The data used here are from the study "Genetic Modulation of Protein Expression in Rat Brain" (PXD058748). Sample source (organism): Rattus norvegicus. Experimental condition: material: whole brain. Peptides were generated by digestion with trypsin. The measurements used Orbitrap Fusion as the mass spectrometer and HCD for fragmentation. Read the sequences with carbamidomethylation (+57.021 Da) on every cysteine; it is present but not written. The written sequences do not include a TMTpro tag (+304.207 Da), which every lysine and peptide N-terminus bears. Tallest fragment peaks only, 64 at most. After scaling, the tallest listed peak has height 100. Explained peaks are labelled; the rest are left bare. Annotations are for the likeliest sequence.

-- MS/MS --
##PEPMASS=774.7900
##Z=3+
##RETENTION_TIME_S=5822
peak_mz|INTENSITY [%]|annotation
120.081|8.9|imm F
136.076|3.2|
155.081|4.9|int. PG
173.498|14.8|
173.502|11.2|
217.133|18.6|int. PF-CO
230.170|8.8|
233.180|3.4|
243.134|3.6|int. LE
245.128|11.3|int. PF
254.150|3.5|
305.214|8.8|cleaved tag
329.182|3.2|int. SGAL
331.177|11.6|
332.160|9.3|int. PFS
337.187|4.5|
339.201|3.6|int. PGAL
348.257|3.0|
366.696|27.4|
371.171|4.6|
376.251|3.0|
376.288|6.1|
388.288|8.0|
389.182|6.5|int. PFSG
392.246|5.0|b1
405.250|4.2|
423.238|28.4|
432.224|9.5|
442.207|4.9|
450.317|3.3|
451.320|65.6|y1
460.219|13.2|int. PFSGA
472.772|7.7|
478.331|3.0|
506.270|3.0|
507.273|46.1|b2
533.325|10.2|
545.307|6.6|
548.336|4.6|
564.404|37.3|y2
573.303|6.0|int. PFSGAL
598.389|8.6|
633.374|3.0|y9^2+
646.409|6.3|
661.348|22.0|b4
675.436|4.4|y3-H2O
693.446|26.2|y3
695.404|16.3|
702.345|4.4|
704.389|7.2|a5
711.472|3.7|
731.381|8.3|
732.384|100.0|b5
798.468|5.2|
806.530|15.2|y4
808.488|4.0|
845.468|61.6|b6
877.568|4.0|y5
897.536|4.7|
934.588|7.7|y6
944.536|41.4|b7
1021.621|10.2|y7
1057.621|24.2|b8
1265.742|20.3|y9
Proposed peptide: SDPGALVIPFSGALELK
How sure: 99%
Modifications: only the fixed ones
Molecular formula: C95[13C]14H178N20[15N]4O30
Precursor mass error: -0.4 ppm
Explained intensity: 70%
Protein: Obg-like ATPase 1 (Ola1, A0JPJ7)
Position in protein: 254-270
Taxon: Rattus norvegicus
Measured neutral mass: 2321.348 Da